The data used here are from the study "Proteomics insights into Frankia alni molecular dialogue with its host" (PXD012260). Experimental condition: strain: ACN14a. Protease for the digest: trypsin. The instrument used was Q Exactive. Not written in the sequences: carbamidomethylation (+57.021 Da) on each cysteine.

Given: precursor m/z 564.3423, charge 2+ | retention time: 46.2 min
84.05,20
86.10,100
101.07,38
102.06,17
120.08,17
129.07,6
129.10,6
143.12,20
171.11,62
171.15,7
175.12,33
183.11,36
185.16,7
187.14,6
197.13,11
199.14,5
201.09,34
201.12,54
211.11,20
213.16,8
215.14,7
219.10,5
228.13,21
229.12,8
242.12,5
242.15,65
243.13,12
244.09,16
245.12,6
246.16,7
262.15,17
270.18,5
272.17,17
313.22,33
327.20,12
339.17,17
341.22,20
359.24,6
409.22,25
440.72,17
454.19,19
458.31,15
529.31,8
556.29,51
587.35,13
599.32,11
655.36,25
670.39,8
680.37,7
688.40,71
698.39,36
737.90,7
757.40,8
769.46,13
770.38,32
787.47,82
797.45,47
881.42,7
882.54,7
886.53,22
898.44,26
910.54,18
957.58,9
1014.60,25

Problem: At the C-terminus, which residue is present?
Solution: Arginine, i.e. R.

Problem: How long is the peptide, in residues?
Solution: Its length is 11 residues.

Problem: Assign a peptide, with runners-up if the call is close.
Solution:
1. IGAVVTEVLAR 0.99

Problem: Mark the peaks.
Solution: 175.12 [y1], 246.16 [y2], 359.24 [y3], 458.31 [y4], 587.35 [y5], 688.40 [y6], 787.47 [y7], 886.53 [y8], 957.58 [y9], 1014.60 [y10], 171.11 [b2], 242.15 [b3], 341.22 [b4], 143.12 [a2], 313.22 [a4], 101.07 [internal-GA-CO], 129.07 [internal-GA], 171.15 [internal-VV-CO], 183.11 [internal-VT-H2O], 185.16 [internal-VL-CO], 199.14 [internal-VV], 201.12 [internal-VT], 213.16 [internal-VL], 228.13 [internal-GAV], 270.18 [internal-AVV], 327.20 [internal-GAVV], 84.05 [immonium E-H2O], 86.10 [immonium L/I], 102.06 [immonium E]
Probable co-eluting peptide: EVQDVFFSR, 2+, precursor 563.78. Ions: 229.12 [b2], 262.15 [y2], 409.22 [y3], 556.29 [y4], 655.36 [y5], 770.38 [y6], 898.44 [y7]